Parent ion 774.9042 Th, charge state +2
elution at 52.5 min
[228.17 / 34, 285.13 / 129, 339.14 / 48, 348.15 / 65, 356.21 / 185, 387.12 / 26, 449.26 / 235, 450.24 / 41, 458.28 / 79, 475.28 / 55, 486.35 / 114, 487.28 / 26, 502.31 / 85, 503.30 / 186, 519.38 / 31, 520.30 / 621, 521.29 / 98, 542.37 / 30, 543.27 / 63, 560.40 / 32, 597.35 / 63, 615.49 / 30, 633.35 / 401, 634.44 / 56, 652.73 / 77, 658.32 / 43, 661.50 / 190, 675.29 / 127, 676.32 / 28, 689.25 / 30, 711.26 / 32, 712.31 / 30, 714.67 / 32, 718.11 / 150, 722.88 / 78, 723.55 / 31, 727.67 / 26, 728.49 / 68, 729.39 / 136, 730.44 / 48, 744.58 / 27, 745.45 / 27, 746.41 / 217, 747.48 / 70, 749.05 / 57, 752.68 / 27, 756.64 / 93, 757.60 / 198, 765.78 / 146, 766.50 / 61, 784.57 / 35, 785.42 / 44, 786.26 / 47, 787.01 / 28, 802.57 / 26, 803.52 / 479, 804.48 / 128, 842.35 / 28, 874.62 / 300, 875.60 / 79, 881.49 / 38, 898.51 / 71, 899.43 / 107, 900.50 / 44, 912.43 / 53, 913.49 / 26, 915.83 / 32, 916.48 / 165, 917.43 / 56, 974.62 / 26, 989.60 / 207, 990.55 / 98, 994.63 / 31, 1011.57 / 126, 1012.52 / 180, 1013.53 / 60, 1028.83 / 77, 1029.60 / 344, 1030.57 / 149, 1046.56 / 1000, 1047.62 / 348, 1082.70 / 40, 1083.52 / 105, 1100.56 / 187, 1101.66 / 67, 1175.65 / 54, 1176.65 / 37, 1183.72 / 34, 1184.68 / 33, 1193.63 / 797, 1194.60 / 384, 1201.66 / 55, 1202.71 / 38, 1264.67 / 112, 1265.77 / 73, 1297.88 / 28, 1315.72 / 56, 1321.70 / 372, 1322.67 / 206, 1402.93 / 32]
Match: NLGAFGDAGLIATNSK (very high)
Precursor mass error: -0.3 ppm | Intensity explained: 85% | Cleavages seen: 13 of 15 | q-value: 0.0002 | Observed mass: 1547.794 Da | Residues whose order the peaks leave open: G9-L10, S15-K16
Peak assignments: y11 (1046.56) | y12 (1193.63) | y5 (520.30) | y8 (803.52) | y6 (633.35) | y12 13C (1194.60) | y14 (1321.70) | y11 13C (1047.62) | b11 (1029.60) | y9 (874.62) | y4 (449.26) | b8 or y7 (746.41) | y10 (989.60) | y14 13C (1322.67) | y14 2+ (661.50) | b12 (1100.56) | b5 (503.30) | b4 (356.21) | b11-NH3 (1012.52) | b10 (916.48) | y15 2+ (718.11) | b11 13C (1030.57) | precursor-H2O 2+ (765.78) | b8-NH3 (729.39) | b3 (285.13) | y8 13C (804.48) | b7 (675.29) | b11-H2O (1011.57) | b5-NH3 or y10-H2O 2+ (486.35) | y13 (1264.67) | b10-NH3 (899.43) | b12-NH3 (1083.52) | y5 13C (521.29) | y10 13C (990.55) | y5-H2O (502.31) | y9 13C (875.60) | y13 13C (1265.77) | b10-H2O (898.51) | b12 13C (1101.66) | y3 (348.15) | b6-NH3 (543.27) | y12 2+ (597.35) | b11-NH3 13C (1013.53) | y6 13C (634.44) | b14 (1315.72) | b10 13C (917.43) | b13 (1201.66) | a5 (475.28) | y12-H2O (1175.65) | b8-NH3 13C (730.44) | b4-NH3 (339.14) | b10-NH3 13C (900.50) | b7-NH3 (658.32) | y4 13C (450.24) | b13 13C (1202.71) | b2 (228.17) | b13-H2O (1183.72) | b6 (560.40) | b6-H2O (542.37) | b7 13C (676.32)

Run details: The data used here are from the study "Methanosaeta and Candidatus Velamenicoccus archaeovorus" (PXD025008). The peptides come from proteins digested with trypsin. Precursors were fragmented using CID; instrument: LTQ Orbitrap Velos. Expect fragment mass errors of up to 0.5 m/z.